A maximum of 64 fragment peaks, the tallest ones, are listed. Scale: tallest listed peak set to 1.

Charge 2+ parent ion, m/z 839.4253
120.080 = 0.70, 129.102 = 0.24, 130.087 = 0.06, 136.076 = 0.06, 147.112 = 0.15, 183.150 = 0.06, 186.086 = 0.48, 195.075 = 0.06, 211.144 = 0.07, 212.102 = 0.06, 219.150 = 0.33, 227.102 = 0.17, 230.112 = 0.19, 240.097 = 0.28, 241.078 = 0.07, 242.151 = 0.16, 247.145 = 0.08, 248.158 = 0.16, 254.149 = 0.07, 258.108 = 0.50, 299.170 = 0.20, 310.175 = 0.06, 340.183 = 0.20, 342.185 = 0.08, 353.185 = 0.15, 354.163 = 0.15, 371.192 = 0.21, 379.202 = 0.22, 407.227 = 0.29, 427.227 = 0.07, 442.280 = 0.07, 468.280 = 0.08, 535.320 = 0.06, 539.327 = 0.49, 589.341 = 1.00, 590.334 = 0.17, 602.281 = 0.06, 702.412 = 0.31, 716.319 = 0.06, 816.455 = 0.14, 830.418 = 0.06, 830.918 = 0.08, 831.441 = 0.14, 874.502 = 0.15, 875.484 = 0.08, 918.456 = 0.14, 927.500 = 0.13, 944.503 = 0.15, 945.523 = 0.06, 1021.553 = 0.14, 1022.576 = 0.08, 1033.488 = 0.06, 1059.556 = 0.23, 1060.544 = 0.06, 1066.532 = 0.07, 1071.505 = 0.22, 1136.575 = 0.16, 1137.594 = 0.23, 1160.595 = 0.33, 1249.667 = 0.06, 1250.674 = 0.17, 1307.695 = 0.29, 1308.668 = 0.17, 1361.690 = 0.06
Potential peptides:
* QEIFTDQNLPLMTK | confident
Chemical formula: C74H120N18O24S | Backbone bonds with an ion: 10 of 13 | Source protein: Rab proteins geranylgeranyltransferase component A (MRS6, P32864) | Protein positions: 181-194 | Species: Saccharomyces cerevisiae | Stretches of unproven order: Q1-E2, D6-Q7, P10-L11
Peak identities: 120.080 is imm. F | 129.102 is y1-H2O | 130.087 is y1-NH3 | 147.112 is y1 | 183.150 is int LP-CO | 211.144 is int LP | 230.112 is a2 | 240.097 is b2-H2O | 241.078 is b2-NH3 | 248.158 is y2 | 258.108 is b2 | 342.185 is int PLM | 353.185 is b3-H2O | 354.163 is b3-NH3 | 371.192 is b3 | 379.202 is y3 | 589.341 is y5 | 602.281 is b5-NH3 | 702.412 is y6 | 716.319 is b6-H2O | 816.455 is y7 | 830.418 is prec-H2O++ | 830.918 is prec-NH3++ | 927.500 is y8-NH3 | 1059.556 is y9 | 1071.505 is b9-H2O | 1160.595 is y10

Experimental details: The sample was sourced from Saccharomyces cerevisiae. Recorded for this sample: strain: S288c (ATCC 204508); material: tryptic digest of whole cells with spiked-in protein digests; spike-in mixture: sample 1. enzyme=trypsin. Acquisition: HCD on Q Exactive.